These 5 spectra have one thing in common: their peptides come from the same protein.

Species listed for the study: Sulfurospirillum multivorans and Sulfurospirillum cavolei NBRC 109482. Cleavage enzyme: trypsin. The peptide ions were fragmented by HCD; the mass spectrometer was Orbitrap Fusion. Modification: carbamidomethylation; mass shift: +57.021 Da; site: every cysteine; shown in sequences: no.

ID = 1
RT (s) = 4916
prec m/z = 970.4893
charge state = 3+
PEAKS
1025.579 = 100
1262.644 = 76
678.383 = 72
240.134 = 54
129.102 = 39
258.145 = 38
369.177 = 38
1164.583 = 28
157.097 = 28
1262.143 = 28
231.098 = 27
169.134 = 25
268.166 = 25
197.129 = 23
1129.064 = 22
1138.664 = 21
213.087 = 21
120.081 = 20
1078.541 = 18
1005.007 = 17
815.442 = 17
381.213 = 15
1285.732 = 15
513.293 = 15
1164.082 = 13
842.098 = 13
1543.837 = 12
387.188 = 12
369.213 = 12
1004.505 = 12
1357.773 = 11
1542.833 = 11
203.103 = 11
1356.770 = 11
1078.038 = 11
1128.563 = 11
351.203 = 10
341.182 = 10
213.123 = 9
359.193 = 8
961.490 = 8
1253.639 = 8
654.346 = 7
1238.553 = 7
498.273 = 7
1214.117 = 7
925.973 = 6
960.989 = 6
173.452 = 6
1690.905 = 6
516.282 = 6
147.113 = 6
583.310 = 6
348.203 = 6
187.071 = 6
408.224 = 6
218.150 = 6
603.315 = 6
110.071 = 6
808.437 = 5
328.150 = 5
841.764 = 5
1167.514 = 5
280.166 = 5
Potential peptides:
- GVTEPVATFSACFGEAFLPLHPTVYAK - firm
Peak annotations:
m/z 110.071: imm(H)
m/z 120.081: imm(F)
m/z 129.102: a(2)
m/z 147.113: y(1)
m/z 157.097: b(2)
m/z 169.134: PV-CO internal
m/z 187.071: GE internal
m/z 197.129: PV internal
m/z 203.103: TE-CO internal
m/z 213.087: TE-H2O internal
m/z 218.150: y(2)
m/z 231.098: TE internal
m/z 240.134: b(3)-H2O
m/z 258.145: b(3)
m/z 268.166: PVA internal
m/z 328.150: TEP internal
m/z 348.203: PLH internal
m/z 359.193: a(4)
m/z 369.177: b(4)-H2O
m/z 369.213: PVAT internal
m/z 381.213: y(3)
m/z 387.188: b(4)
m/z 408.224: y(7)(2+)
m/z 513.293: y(9)(2+)
m/z 516.282: PVATF internal
m/z 583.310: b(6)
m/z 603.315: PVATFS internal
m/z 654.346: b(7)
m/z 678.383: y(6)
m/z 815.442: y(7)
m/z 960.989: y(17)(2+)
m/z 961.490: y(17)(2+) isotope
m/z 1004.505: y(18)(2+)
m/z 1005.007: y(18)(2+) isotope
m/z 1025.579: y(9)
m/z 1078.038: y(19)(2+)
m/z 1078.541: y(19)(2+) isotope
m/z 1128.563: y(20)(2+)
m/z 1129.064: y(20)(2+) isotope
m/z 1138.664: y(10)
m/z 1164.082: y(21)(2+)
m/z 1164.583: y(21)(2+) isotope
m/z 1253.639: y(23)-NH3(2+)
m/z 1262.143: y(23)(2+)
m/z 1262.644: y(23)(2+) isotope
m/z 1285.732: y(11)
m/z 1356.770: y(12)
m/z 1357.773: y(12) isotope
m/z 1542.833: y(14)
m/z 1543.837: y(14) isotope

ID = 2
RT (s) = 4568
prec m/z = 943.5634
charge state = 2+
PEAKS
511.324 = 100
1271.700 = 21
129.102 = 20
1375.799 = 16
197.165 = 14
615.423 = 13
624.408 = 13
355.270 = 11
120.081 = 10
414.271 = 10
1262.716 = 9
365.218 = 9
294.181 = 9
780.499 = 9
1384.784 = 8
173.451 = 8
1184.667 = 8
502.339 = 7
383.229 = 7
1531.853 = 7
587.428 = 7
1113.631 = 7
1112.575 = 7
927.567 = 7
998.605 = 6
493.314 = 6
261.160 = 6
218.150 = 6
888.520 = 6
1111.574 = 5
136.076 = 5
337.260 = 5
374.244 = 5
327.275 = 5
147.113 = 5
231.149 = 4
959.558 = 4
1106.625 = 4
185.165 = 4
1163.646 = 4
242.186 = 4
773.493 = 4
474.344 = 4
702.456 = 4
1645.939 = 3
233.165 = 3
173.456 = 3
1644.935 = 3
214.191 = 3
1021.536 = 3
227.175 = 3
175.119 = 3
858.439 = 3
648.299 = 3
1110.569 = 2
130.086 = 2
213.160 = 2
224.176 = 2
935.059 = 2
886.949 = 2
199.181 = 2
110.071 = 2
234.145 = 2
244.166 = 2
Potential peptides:
- KIIFLSADAFGVLPPVAK - firm
Peak annotations:
m/z 120.081: imm(F)
m/z 129.102: y(1)-H2O
m/z 130.086: y(1)-NH3
m/z 147.113: y(1)
m/z 185.165: VL-CO internal
m/z 199.181: II-CO internal
m/z 213.160: VL internal
m/z 214.191: a(2)
m/z 218.150: y(2)
m/z 224.176: b(2)-H2O
m/z 227.175: II internal
m/z 233.165: IF-CO internal
m/z 242.186: b(2)
m/z 261.160: IF internal
m/z 294.181: PPV internal
m/z 327.275: a(3)
m/z 337.260: b(3)-H2O
m/z 355.270: b(3)
m/z 365.218: PPVA internal
m/z 374.244: IIF internal
m/z 414.271: y(4)
m/z 474.344: a(4)
m/z 502.339: b(4)
m/z 511.324: y(5)
m/z 587.428: a(5)
m/z 615.423: b(5)
m/z 624.408: y(6)
m/z 702.456: b(6)
m/z 773.493: b(7)
m/z 780.499: y(8)
m/z 888.520: b(8)
m/z 927.567: y(9)
m/z 959.558: b(9)
m/z 998.605: y(10)
m/z 1106.625: b(10)
m/z 1113.631: y(11)
m/z 1163.646: b(11)
m/z 1184.667: y(12)
m/z 1262.716: b(12)
m/z 1271.700: y(13)
m/z 1375.799: b(13)
m/z 1384.784: y(14)
m/z 1531.853: y(15)
m/z 1644.935: y(16)
m/z 1645.939: y(16) isotope

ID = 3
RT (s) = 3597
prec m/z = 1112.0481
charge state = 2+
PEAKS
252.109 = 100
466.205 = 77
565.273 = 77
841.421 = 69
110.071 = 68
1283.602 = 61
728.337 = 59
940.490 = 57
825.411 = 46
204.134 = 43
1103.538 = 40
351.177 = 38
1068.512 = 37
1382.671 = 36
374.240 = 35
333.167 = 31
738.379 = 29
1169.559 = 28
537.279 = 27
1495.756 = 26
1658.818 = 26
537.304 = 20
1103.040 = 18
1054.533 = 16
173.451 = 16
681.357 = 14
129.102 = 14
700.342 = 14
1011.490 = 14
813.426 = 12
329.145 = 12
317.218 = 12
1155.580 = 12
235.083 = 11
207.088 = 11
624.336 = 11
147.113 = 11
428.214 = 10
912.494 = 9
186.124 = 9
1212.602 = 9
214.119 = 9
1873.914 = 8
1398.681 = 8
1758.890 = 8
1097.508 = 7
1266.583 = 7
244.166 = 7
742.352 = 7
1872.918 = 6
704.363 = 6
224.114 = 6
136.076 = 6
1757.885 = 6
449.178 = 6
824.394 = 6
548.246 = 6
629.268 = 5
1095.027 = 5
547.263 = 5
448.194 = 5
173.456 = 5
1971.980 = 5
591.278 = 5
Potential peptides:
- HNVDVYLVNTGWSGGSYGIGK - firm
Peak annotations:
m/z 110.071: imm(H)
m/z 129.102: y(1)-H2O
m/z 136.076: imm(Y)
m/z 147.113: y(1)
m/z 186.124: y(2)-H2O
m/z 204.134: y(2)
m/z 214.119: NV internal
m/z 224.114: a(2)
m/z 235.083: b(2)-NH3
m/z 252.109: b(2)
m/z 317.218: y(3)
m/z 329.145: NVD internal
m/z 333.167: b(3)-H2O
m/z 351.177: b(3)
m/z 374.240: y(4)
m/z 428.214: NVDV internal
m/z 448.194: b(4)-H2O
m/z 449.178: b(4)-NH3
m/z 466.205: b(4)
m/z 537.279: a(5)
m/z 537.304: y(5)
m/z 547.263: b(5)-H2O
m/z 548.246: b(5)-NH3
m/z 565.273: b(5)
m/z 624.336: y(6)
m/z 681.357: y(7)
m/z 700.342: a(6)
m/z 728.337: b(6)
m/z 738.379: y(8)
m/z 813.426: a(7)
m/z 824.394: b(7)-NH3
m/z 825.411: y(9)
m/z 841.421: b(7)
m/z 912.494: a(8)
m/z 940.490: b(8)
m/z 1011.490: y(10)
m/z 1054.533: b(9)
m/z 1068.512: y(11)
m/z 1103.040: precursor-H2O(2+)
m/z 1103.538: precursor-NH3(2+)
m/z 1155.580: b(10)
m/z 1169.559: y(12)
m/z 1212.602: b(11)
m/z 1266.583: y(13)-NH3
m/z 1283.602: y(13)
m/z 1382.671: y(14)
m/z 1398.681: b(12)
m/z 1495.756: y(15)
m/z 1658.818: y(16)
m/z 1757.885: y(17)
m/z 1758.890: y(17) isotope
m/z 1872.918: y(18)
m/z 1873.914: y(18) isotope
m/z 1971.980: y(19)

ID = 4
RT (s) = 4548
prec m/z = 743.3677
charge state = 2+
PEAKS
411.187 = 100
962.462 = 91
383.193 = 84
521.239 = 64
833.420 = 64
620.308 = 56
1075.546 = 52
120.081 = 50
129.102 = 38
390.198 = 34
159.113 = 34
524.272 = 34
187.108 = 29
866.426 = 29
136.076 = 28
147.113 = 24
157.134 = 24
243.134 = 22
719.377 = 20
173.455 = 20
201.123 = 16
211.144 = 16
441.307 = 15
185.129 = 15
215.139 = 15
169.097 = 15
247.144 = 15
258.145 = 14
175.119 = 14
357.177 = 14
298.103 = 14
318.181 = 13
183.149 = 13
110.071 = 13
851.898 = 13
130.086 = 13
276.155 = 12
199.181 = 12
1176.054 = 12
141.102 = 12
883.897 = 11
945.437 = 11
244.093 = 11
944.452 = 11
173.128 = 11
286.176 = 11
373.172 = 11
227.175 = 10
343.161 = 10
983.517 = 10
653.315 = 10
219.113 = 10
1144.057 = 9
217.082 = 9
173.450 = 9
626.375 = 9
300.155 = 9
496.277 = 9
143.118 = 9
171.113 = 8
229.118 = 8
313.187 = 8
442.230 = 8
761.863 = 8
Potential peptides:
- (pyro)-QDALLENVVMNEK - firm
Peak annotations:
m/z 129.102: y(1)-H2O
m/z 130.086: y(1)-NH3
m/z 147.113: y(1)
m/z 157.134: AL-CO internal
m/z 185.129: AL internal
m/z 199.181: LL-CO internal
m/z 215.139: LE-CO internal
m/z 227.175: LL internal
m/z 243.134: LE internal
m/z 244.093: EN internal
m/z 258.145: y(2)-H2O
m/z 276.155: y(2)
m/z 298.103: b(3)
m/z 300.155: DAL internal
m/z 313.187: NVV internal
m/z 343.161: ENV internal
m/z 357.177: LEN internal
m/z 373.172: y(3)-NH3
m/z 383.193: a(4)
m/z 390.198: y(3)
m/z 411.187: b(4)
m/z 442.230: ENVV internal
m/z 496.277: a(5)
m/z 521.239: y(4)
m/z 524.272: b(5)
m/z 620.308: y(5)
m/z 653.315: b(6)
m/z 719.377: y(6)
m/z 833.420: y(7)
m/z 866.426: b(8)
m/z 944.452: y(8)-H2O
m/z 945.437: y(8)-NH3
m/z 962.462: y(8)
m/z 1075.546: y(9)

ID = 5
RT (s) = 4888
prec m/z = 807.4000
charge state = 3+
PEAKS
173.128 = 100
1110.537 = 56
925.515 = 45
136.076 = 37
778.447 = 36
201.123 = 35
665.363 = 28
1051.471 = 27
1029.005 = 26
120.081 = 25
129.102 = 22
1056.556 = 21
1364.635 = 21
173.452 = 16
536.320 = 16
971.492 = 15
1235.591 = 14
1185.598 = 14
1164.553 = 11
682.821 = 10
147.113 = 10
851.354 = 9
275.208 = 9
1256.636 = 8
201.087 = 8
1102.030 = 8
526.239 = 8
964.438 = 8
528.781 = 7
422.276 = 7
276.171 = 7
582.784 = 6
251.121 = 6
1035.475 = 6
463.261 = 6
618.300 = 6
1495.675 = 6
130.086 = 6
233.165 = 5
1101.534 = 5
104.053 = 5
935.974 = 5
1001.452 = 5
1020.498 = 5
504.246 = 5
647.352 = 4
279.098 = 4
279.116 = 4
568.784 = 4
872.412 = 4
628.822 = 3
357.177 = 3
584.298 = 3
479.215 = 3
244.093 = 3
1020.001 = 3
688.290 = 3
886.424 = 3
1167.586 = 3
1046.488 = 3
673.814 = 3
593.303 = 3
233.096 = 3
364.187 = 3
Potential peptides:
- SLYDATRDELAEMFIENFKK - firm
Peak annotations:
m/z 104.053: imm(M)
m/z 120.081: imm(F)
m/z 129.102: y(1)-H2O
m/z 130.086: y(1)-NH3
m/z 136.076: imm(Y)
m/z 147.113: y(1)
m/z 173.128: a(2)
m/z 201.087: AE internal
m/z 201.123: b(2)
m/z 244.093: EN internal
m/z 251.121: MF-CO internal
m/z 275.208: y(2)
m/z 276.171: FK internal
m/z 279.098: YD internal
m/z 279.116: MF internal
m/z 357.177: IEN internal
m/z 364.187: b(3)
m/z 422.276: y(3)
m/z 463.261: y(7)(2+)
m/z 479.215: b(4)
m/z 504.246: FIEN internal
m/z 526.239: b(9)(2+)
m/z 528.781: y(8)(2+)
m/z 536.320: y(4)
m/z 582.784: b(10)(2+)
m/z 584.298: y(9)-H2O(2+)
m/z 593.303: y(9)(2+)
m/z 618.300: b(11)(2+)
m/z 628.822: y(10)(2+)
m/z 647.352: y(5)-H2O
m/z 665.363: y(5)
m/z 673.814: b(12)-H2O(2+)
m/z 682.821: b(12)(2+)
m/z 778.447: y(6)
m/z 925.515: y(7)
m/z 935.974: y(15)(2+)
m/z 971.492: y(16)(2+)
m/z 1020.001: y(17)-H2O(2+)
m/z 1020.498: y(17)-NH3(2+)
m/z 1029.005: y(17)(2+)
m/z 1051.471: b(9)
m/z 1056.556: y(8)
m/z 1101.534: y(18)-H2O(2+)
m/z 1102.030: y(18)-NH3(2+)
m/z 1110.537: y(18)(2+)
m/z 1164.553: b(10)
m/z 1167.586: y(9)-H2O
m/z 1185.598: y(9)
m/z 1235.591: b(11)
m/z 1256.636: y(10)
m/z 1364.635: b(12)
m/z 1495.675: b(13)

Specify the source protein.
Phosphoenolpyruvate carboxykinase (ATP) (pckA, A0AA86AKD5, Sulfurospirillum multivorans).

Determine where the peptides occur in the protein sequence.
QDALLENVVMNEK (290-302), KIIFLSADAFGVLPPVAK (339-356), GVTEPVATFSACFGEAFLPLHPTVYAK (380-406), HNVDVYLVNTGWSGGSYGIGK (415-435), SLYDATRDELAEMFIENFKK (491-510).

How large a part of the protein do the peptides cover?
Sequence coverage: 99/525 residues, 19%.